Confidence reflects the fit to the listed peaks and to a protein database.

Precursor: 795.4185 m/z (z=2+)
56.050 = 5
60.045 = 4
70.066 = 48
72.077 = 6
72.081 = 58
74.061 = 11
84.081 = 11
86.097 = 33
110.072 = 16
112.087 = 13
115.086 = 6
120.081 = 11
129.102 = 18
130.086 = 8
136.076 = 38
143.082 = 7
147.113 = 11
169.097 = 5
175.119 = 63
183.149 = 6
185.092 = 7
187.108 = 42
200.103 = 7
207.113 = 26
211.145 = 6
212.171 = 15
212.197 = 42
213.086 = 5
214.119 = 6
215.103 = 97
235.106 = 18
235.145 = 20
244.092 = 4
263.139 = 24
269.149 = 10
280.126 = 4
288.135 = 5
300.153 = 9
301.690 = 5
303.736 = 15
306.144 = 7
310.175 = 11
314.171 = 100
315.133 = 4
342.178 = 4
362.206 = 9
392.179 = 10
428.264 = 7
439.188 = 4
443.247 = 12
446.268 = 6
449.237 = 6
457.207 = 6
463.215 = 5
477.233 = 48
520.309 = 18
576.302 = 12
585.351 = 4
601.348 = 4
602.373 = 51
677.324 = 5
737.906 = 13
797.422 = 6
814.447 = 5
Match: DVVYVEAPDSALRR (99%)
Modified residues: none | Formula: C69H112N20O23 | Mass error: +1.0 ppm | Share of listed intensity explained: 68% | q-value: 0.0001 | Organism: Fructobacillus tropaeoli | Neutral mass: 1588.822 Da | Order not shown by the fragments: P8-D9, S10-R13
Peaks accounted for: 175.119: y1, 602.373: y5, 814.447: y7, 443.247: y8++, 737.906: y13++, 215.103: b2, 314.171: b3, 477.233: b4, 576.302: b5, 585.351: y5-NH3, 797.422: y7-NH3, 187.108: a2, 449.237: a4, 169.097: internal AP, 185.092: internal PD-CO, 213.086: internal PD, 235.145: internal VY-CO, 263.139: internal VY, 300.153: internal VEA, 362.206: internal VVY, 392.179: internal YVE, 428.264: internal SALR, 463.215: internal YVEA, 60.045: immonium S, 70.066: immonium P, 72.081: immonium V, 86.097: immonium L/I, 112.087: immonium R-NH3, 136.076: immonium Y

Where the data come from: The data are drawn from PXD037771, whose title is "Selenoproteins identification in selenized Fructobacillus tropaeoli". The material is from Fructobacillus tropaeoli. Conditions of this sample: strain: CRL 2034; material: cell-free extract; medium: MRSf; time: 24 h growth; extract: size-exclusion chromatography selenium peak fraction, trypsin digest. Digestion was done with trypsin. Setup: Q Exactive HF, HCD.